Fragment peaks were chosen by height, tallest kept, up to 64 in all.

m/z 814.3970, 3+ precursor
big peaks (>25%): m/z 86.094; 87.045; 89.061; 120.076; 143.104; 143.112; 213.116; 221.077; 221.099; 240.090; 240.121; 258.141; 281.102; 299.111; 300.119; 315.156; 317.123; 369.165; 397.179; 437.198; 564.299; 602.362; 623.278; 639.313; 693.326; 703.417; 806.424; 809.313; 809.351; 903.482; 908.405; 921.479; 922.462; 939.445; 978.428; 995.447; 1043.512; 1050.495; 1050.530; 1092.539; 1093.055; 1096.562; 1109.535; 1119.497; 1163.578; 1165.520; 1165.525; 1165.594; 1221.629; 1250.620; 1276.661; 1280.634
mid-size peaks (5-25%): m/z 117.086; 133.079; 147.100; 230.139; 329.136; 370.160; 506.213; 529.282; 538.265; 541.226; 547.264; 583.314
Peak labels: {"y5": 564.299, "y7": 806.424, "y9": 1050.495, "y10": 1163.578, "y11": 1276.661, "y19^2": 1092.539, "b2": 258.141, "b8": 922.462, "b10": 1165.525, "b16^2": 939.445, "immonium L/I": 86.094, "immonium F": 120.076}
What it could be:
#1 [Carbamidomethyl]-LSVGIEHEQDLLEDLEQAFAK | doubtful, 30%

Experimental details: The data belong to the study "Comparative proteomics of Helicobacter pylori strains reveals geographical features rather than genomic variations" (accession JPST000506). The sample: organism: Helicobacter pylori. Proteolytic enzyme: trypsin.